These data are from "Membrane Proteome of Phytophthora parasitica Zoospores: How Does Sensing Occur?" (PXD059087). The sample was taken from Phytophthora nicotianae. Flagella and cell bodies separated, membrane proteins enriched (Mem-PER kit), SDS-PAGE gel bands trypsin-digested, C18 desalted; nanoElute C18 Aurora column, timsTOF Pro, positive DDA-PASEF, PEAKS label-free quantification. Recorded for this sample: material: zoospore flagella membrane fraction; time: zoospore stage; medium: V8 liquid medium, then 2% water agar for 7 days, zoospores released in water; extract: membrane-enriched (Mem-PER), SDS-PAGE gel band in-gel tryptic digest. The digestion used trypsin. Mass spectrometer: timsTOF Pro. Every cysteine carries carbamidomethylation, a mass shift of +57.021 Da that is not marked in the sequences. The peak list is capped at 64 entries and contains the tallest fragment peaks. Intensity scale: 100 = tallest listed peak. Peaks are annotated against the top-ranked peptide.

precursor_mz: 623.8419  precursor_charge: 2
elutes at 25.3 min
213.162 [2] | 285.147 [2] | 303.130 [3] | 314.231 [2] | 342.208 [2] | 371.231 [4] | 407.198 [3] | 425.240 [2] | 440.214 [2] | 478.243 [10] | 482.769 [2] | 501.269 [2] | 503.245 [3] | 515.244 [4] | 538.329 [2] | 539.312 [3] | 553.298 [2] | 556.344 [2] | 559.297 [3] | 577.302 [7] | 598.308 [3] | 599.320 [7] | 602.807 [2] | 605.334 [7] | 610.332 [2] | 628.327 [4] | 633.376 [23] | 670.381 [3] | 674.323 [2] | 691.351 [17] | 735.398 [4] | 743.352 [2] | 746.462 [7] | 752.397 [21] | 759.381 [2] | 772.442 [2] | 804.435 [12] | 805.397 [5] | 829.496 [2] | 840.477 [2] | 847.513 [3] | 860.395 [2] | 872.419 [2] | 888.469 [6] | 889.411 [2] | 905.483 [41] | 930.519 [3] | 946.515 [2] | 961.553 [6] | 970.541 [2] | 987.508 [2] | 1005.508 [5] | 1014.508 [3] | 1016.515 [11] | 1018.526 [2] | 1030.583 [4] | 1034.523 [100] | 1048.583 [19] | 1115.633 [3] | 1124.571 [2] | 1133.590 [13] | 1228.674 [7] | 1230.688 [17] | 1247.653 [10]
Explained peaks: y3 at 407.198, y4 at 478.243, y5 at 577.302, y6 at 691.351, y7 at 804.435, y8 at 905.483, y9 at 1034.523, y10 at 1133.590, b2 at 213.162, b3 at 342.208, b5 at 556.344, b6 at 670.381, b8 at 840.477, y5-H2O at 559.297, y6-NH3 at 674.323, y8-NH3 at 888.469, y9-H2O at 1016.515, b4-H2O at 425.240, b5-H2O at 538.329
Proposed sequence: LVETLNVAMEK
Chance of being right: 99%
Molecular formula: C54H95N13O18S; Backbone bonds with an ion: 8 of 10; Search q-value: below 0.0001; Observed mass: 1245.669 Da